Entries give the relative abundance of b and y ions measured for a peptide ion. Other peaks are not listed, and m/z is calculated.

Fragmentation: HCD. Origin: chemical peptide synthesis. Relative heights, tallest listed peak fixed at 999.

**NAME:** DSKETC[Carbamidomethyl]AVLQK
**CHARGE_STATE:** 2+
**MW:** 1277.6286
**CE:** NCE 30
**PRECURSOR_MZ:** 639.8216
(147.113, 357) <y1>
(203.066, 44) <b2>
(275.171, 314) <y2>
(331.161, 114) <b3>
(388.255, 499) <y3>
(396.663, 52) <b7++>
(446.197, 71) <b8++>
(460.204, 327) <b4>
(487.324, 147) <y4>
(502.740, 25) <b9++>
(538.792, 756) <y9++>
(558.361, 139) <y5>
(561.251, 169) <b5>
(582.308, 999) <y10++>
(718.392, 288) <y6>
(721.282, 41) <b6>
(792.319, 171) <b7>
(819.439, 807) <y7>
(891.388, 336) <b8>
(948.482, 947) <y8>
(1004.472, 228) <b9>
(1076.577, 69) <y9>
(1132.530, 105) <b10>

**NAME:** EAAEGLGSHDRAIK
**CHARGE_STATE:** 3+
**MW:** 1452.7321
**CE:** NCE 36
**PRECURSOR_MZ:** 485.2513
(147.113, 395) <y1>
(201.087, 571) <b2>
(260.197, 74) <y2>
(272.124, 33) <b3>
(331.234, 42) <y3>
(370.214, 238) <y6++>
(413.730, 160) <y7++>
(426.696, 15) <b9++>
(442.241, 675) <y8++>
(487.335, 310) <y4>
(498.783, 249) <y9++>
(527.294, 999) <y10++>
(591.815, 331) <y11++>
(602.362, 326) <y5>
(627.333, 222) <y12++>
(662.852, 39) <y13++>
(739.421, 267) <y6>
(826.453, 184) <y7>
(883.474, 646) <y8>
(996.559, 33) <y9>
(1053.580, 127) <y10>

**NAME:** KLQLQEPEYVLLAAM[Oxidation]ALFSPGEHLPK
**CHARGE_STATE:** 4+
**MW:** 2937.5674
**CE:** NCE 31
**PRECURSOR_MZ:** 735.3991
(147.113, 114) <y1>
(242.186, 68) <b2>
(244.166, 999) <y2>
(306.197, 20) <b5++>
(357.250, 186) <y3>
(370.245, 204) <b3>
(370.719, 78) <b6++>
(389.216, 261) <y7++>
(419.245, 70) <b7++>
(432.732, 150) <y8++>
(471.911, 22) <y13+++>
(483.329, 200) <b4>
(483.766, 166) <b8++>
(494.309, 123) <y4>
(495.590, 32) <y14+++>
(506.267, 113) <y9++>
(533.285, 100) <y15+++>
(562.809, 47) <y10++>
(565.298, 577) <b9++>
(570.980, 22) <y16+++>
(598.327, 143) <y11++>
(611.388, 254) <b5>
(614.832, 504) <b10++>
(623.351, 28) <y5>
(658.357, 28) <y18+++>
(671.374, 226) <b11++>
(671.845, 336) <y12++>
(680.373, 101) <y6>
(707.363, 593) <y13++>
(727.916, 63) <b12++>
(733.722, 78) <y20+++>
(740.430, 766) <b6>
(742.882, 817) <y14++>
(763.435, 66) <b13++>
(777.425, 987) <y7>
(799.424, 805) <y15++>
(855.966, 760) <y16++>
(861.449, 32) <b23+++>
(864.457, 780) <y8>
(872.471, 38) <b15++>
(905.500, 189) <y17++>
(966.525, 959) <b8>
(987.032, 112) <y18++>
(1011.526, 903) <y9>
(1100.080, 52) <y20++>
(1124.610, 292) <y10>
(1129.589, 695) <b9>
(1195.647, 270) <y11>
(1228.657, 481) <b10>
(1341.741, 181) <b11>
(1413.719, 47) <y13>
(1484.757, 36) <y14>

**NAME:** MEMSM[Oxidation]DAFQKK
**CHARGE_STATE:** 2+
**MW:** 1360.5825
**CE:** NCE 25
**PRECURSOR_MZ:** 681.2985
(147.113, 194) <y1>
(261.090, 641) <b2>
(275.208, 150) <y2>
(392.131, 102) <b3>
(403.266, 103) <y3>
(479.163, 47) <b4>
(485.737, 42) <y8++>
(550.335, 106) <y4>
(551.257, 999) <y9++>
(615.778, 407) <y10++>
(621.372, 295) <y5>
(626.198, 17) <b5>
(736.399, 260) <y6>
(741.225, 169) <b6>
(812.262, 58) <b7>
(883.434, 78) <y7>
(959.331, 59) <b8>
(970.466, 298) <y8>
(1087.389, 87) <b9>
(1101.507, 415) <y9>
(1215.484, 28) <b10>
(1230.549, 85) <y10>

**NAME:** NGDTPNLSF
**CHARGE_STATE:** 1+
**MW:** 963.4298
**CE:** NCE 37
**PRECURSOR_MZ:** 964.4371
(166.086, 271) <y1>
(172.072, 999) <b2>
(253.118, 459) <y2>
(287.099, 939) <b3>
(366.202, 59) <y3>
(388.146, 788) <b4>
(485.199, 73) <b5>
(577.298, 290) <y5>

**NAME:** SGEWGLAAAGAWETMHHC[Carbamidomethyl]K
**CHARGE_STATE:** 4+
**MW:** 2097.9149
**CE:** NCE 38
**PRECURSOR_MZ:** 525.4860
(145.061, 143) <b2>
(147.113, 893) <y1>
(274.103, 108) <b3>
(307.143, 592) <y2>
(444.202, 999) <y3>
(517.204, 576) <b5>
(564.739, 634) <y8++>
(581.261, 548) <y4>
(600.258, 115) <y9++>
(628.769, 606) <y10++>
(630.288, 345) <b6>
(664.287, 315) <y11++>
(699.806, 123) <y12++>
(701.325, 294) <b7>
(712.302, 153) <y5>
(735.324, 85) <y13++>
(813.349, 798) <y6>
(942.392, 676) <y7>
(1128.471, 257) <y8>

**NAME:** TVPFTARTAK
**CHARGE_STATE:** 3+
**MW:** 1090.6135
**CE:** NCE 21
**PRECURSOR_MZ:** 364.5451
(147.113, 14) <y1>
(201.123, 129) <b2>
(298.176, 73) <b3>
(324.195, 10) <y6++>
(397.730, 37) <y7++>
(437.743, 44) <b8++>
(446.256, 999) <y8++>
(473.261, 92) <b9++>
(495.790, 3) <y9++>
(546.336, 20) <y5>
(647.383, 151) <y6>
(794.452, 73) <y7>

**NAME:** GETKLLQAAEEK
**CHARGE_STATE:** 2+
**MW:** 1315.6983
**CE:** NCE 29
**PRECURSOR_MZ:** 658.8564
(147.113, 312) <y1>
(187.071, 247) <b2>
(276.155, 405) <y2>
(288.119, 120) <b3>
(405.198, 169) <y3>
(416.214, 132) <b4>
(476.235, 236) <y4>
(515.301, 340) <y9++>
(521.282, 37) <b10++>
(529.298, 407) <b5>
(547.272, 331) <y5>
(565.824, 999) <y10++>
(675.331, 420) <y6>
(770.441, 99) <b7>
(788.415, 916) <y7>
(841.478, 87) <b8>
(901.499, 941) <y8>
(912.515, 71) <b9>
(1029.594, 140) <y9>
(1041.557, 157) <b10>
(1130.642, 106) <y10>
(1170.600, 96) <b11>

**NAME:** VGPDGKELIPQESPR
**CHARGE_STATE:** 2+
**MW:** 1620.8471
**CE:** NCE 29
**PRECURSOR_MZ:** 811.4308
(157.097, 20) <b2>
(175.119, 19) <y1>
(272.172, 44) <y2>
(342.172, 9) <b7++>
(359.204, 89) <y3>
(369.177, 55) <b4>
(426.198, 28) <b5>
(488.246, 19) <y4>
(554.293, 64) <b6>
(598.835, 9) <y10++>
(616.305, 26) <y5>
(627.346, 59) <y11++>
(683.336, 65) <b7>
(713.358, 999) <y6>
(724.375, 19) <b14++>
(733.386, 183) <y13++>
(761.897, 243) <y14++>
(796.420, 110) <b8>
(826.442, 211) <y7>
(909.504, 209) <b9>
(939.526, 240) <y8>
(1068.568, 344) <y9>
(1196.663, 56) <y10>
(1253.685, 100) <y11>
(1368.712, 34) <y12>

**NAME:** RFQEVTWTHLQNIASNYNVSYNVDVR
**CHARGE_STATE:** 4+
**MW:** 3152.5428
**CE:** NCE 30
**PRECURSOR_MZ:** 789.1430
(175.119, 95) <y1>
(274.187, 473) <y2>
(389.214, 75) <y3>
(488.283, 64) <y4>
(561.278, 16) <b4>
(593.294, 89) <b9++>
(602.326, 276) <y5>
(649.836, 81) <b10++>
(660.346, 62) <b5>
(697.013, 82) <b17+++>
(713.865, 140) <b11++>
(761.394, 78) <b6>
(765.389, 373) <y6>
(768.050, 55) <b19+++>
(770.886, 544) <b12++>
(827.428, 385) <b13++>
(852.421, 999) <y7>
(862.947, 304) <b14++>
(906.463, 124) <b15++>
(947.473, 60) <b7>
(951.489, 239) <y8>
(963.484, 353) <b16++>
(1045.016, 106) <b17++>
(1048.521, 122) <b8>
(1065.532, 187) <y9>
(1102.038, 159) <b18++>
(1185.580, 28) <b9>
(1298.664, 28) <b10>

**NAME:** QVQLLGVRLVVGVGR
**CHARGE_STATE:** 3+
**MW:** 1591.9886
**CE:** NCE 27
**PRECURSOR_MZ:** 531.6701
(175.119, 31) <y1>
(228.134, 118) <b2>
(244.153, 12) <y5++>
(356.193, 31) <b3>
(388.230, 94) <y4>
(428.280, 53) <y8++>
(469.277, 12) <b4>
(477.814, 62) <y9++>
(487.299, 162) <y5>
(506.325, 999) <y10++>
(562.867, 702) <y11++>
(586.367, 31) <y6>
(619.409, 537) <y12++>
(683.438, 885) <y13++>
(732.972, 91) <y14++>